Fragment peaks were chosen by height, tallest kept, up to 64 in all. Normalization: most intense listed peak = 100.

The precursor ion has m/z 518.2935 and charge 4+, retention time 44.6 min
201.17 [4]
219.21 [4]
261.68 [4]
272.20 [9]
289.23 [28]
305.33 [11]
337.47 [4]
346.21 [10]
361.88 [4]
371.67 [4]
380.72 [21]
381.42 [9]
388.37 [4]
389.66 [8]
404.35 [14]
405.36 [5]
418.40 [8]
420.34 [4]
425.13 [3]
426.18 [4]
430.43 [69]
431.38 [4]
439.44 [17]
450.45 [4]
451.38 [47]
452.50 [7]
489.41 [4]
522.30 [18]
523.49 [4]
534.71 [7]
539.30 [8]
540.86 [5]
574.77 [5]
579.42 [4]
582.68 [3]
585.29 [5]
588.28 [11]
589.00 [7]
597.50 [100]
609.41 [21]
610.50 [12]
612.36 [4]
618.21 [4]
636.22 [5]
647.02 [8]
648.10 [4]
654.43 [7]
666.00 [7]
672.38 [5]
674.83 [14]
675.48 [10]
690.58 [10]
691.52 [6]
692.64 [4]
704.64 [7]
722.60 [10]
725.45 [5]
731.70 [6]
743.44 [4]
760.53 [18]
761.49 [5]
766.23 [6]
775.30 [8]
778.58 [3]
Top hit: [+42.0106]-SEK[+304.2054]SVEAAAELSAK[+304.2054]
Chance of being right: 99%
Molecular formula: C75[13C]14H152N22[15N]2O31 | Error: -0.8 ppm | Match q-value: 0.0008 | Order not shown by the fragments: S1-K3, E6-E10
Identified fragments:
201.17 [4] <?>
219.21 [4] <?>
261.68 [4] <?>
272.20 [9] <?>
289.23 [28] <?>
305.33 [11] <y3++>
337.47 [4] <?>
346.21 [10] <b3++>
361.88 [4] <?>
371.67 [4] <?>
380.72 [21] <?>
381.42 [9] <?>
388.37 [4] <?>
389.66 [8] <b4++>
404.35 [14] <?>
405.36 [5] <?>
418.40 [8] <?>
420.34 [4] <?>
425.13 [3] <?>
426.18 [4] <?>
430.43 [69] <b5-H2O++>
431.38 [4] <?>
439.44 [17] <b5++>
450.45 [4] <?>
451.38 [47] <y1+>
452.50 [7] <y1+ isotope>
489.41 [4] <?>
522.30 [18] <y2+>
523.49 [4] <y2+ isotope>
534.71 [7] <?>
539.30 [8] <?>
540.86 [5] <?>
574.77 [5] <?>
579.42 [4] <?>
582.68 [3] <?>
585.29 [5] <?>
588.28 [11] <?>
589.00 [7] <?>
597.50 [100] <y9++>
609.41 [21] <y3+>
610.50 [12] <?>
612.36 [4] <?>
618.21 [4] <?>
636.22 [5] <?>
647.02 [8] <y10++>
648.10 [4] <?>
654.43 [7] <?>
666.00 [7] <?>
672.38 [5] <?>
674.83 [14] <b10++>
675.48 [10] <?>
690.58 [10] <y11++>
691.52 [6] <?>
692.64 [4] <?>
704.64 [7] <?>
722.60 [10] <y4+>
725.45 [5] <?>
731.70 [6] <?>
743.44 [4] <?>
760.53 [18] <b4-H2O+>
761.49 [5] <?>
766.23 [6] <?>
775.30 [8] <?>
778.58 [3] <b4+>

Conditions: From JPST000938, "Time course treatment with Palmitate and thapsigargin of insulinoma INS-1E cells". The sample comes from Rattus rattus. Peptides were generated by digestion with trypsin. Recorded with CID fragmentation (instrument: LTQ Orbitrap Velos). Fragments were measured at unit resolution, so match them within 0.5 m/z.